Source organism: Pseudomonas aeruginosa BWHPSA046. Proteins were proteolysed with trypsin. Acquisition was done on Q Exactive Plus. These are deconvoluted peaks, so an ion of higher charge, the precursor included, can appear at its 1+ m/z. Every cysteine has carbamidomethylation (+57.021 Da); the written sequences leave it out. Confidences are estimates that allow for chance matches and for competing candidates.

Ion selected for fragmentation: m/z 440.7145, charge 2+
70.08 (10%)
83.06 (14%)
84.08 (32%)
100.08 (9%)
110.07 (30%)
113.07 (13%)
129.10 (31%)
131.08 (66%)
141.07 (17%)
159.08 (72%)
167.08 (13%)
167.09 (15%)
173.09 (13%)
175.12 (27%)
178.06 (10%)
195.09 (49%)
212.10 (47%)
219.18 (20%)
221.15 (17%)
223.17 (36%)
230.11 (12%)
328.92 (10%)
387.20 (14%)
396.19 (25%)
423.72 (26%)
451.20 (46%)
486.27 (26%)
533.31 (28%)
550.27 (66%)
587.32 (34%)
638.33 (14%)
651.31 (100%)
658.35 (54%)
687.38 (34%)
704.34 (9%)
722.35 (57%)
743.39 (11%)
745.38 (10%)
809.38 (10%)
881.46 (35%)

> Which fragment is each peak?
175.12: y1 +R | 451.20: y3 +M[Oxidation]E | 550.27: y4 +V | 651.31: y5 +T | 722.35: y6 +A | 809.38: y7 +S | 159.08: b2 +AS | 230.11: b3 +A | 387.20: y3-CH4SO | 486.27: y4-CH4SO | 587.32: y5-CH4SO | 658.35: y6-CH4SO | 704.34: y6-H2O | 745.38: y7-CH4SO | 396.19: y7-H2O 2+ | 141.07: b2-H2O | 212.10: b3-H2O | 131.08: a2 | 173.09: int. AT

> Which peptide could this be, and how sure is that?
ASATVM[Oxidation]ER
Estimated confidence: near certain, 99%